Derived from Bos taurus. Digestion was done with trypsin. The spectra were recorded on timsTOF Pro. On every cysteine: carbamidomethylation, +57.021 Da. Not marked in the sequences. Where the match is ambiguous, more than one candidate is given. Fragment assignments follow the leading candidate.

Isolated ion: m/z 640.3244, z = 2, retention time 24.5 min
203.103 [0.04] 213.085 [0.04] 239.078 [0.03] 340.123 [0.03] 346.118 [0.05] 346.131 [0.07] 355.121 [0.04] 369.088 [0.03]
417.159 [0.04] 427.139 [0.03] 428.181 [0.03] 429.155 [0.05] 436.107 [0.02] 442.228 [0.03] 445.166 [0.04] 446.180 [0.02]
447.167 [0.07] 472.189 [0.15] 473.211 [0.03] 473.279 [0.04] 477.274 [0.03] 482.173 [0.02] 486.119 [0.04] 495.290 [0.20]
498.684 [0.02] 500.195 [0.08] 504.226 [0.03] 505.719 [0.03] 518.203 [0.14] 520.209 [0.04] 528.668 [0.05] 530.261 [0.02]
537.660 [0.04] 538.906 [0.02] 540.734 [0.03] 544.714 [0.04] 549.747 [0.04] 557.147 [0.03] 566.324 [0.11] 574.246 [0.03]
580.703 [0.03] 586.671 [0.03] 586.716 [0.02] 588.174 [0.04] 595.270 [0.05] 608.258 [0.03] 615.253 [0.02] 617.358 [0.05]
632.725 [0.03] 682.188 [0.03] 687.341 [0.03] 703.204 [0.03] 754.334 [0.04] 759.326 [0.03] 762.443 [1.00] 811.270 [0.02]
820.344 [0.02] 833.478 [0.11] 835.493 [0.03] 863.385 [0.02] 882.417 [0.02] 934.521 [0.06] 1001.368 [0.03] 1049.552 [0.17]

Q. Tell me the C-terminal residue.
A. Residue: lysine (K).

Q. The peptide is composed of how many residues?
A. Peptide length = 13 residues.

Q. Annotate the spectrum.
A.
- y5, 495.29
- y6 +A, 566.32
- y8 +PV, 762.44
- y9 +A, 833.48
- y10 +T, 934.52
- y11 +D, 1049.55
- b3 +TED, 346.12
- b4 +T, 447.17
- b5 +A, 518.20
- b6 +P, 615.25
- b9 +VAP, 882.42
- b2-H2O, 213.09
- b4-H2O, 429.16
- b5-H2O, 500.20
- a2, 203.10
- int EDTA, 417.16

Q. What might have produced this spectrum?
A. TEDTAPVAPPGPK [very high]

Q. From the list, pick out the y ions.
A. y5, y6, y8, y9, y10 and y11.